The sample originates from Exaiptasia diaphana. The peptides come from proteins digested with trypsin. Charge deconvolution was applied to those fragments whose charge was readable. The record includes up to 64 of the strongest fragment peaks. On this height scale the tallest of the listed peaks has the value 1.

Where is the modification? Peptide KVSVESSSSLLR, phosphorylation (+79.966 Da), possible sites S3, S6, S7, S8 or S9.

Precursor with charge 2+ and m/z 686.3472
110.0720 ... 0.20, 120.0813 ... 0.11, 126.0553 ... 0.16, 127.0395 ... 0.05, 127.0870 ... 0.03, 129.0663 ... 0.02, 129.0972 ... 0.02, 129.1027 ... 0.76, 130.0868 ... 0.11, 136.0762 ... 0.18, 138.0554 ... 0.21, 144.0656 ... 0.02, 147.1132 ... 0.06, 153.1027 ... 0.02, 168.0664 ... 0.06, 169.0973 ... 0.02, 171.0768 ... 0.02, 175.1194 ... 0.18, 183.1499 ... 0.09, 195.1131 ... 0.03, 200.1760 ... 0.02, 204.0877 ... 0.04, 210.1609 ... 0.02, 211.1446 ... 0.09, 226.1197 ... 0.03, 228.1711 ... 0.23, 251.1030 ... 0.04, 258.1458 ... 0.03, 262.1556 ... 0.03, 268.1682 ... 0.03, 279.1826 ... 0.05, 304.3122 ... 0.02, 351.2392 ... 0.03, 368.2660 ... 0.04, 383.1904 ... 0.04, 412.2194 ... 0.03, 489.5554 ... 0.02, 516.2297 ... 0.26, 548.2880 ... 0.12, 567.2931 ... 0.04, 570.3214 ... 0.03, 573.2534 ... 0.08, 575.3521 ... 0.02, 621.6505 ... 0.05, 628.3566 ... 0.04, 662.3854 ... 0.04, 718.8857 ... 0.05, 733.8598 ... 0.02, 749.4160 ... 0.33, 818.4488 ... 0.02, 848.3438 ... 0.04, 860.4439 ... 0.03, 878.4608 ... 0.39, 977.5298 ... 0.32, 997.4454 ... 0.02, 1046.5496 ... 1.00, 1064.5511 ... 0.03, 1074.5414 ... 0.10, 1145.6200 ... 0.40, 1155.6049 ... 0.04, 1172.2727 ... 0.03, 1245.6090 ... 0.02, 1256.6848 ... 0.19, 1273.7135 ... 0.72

A fit to y7 at 749.4160, y8 at 878.4608 and y9 at 977.5298 is obtained with S3 and not with S6. The fragment evidence, y7 at 749.4160, y8 at 878.4608 and y9 at 977.5298, agrees with S3 but not with S7. The assignment to S3 agrees with y7 at 749.4160, y8 at 878.4608 and y9 at 977.5298, while the assignment to S8 does not. The modification is assigned to S3: KVS(ph)VESSSSLLR.

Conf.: firm
Fragment annotation: 175.1194 y1, 200.1760 a2, 210.1609 b2-H2O, 211.1446 b2-NH3, 228.1711 b2, 575.3521 y5, 662.3854 y6, 749.4160 y7, 860.4439 y8-H2O, 878.4608 y8, 977.5298 y9, 1046.5496 y10-H3PO4, 1145.6200 y11-H3PO4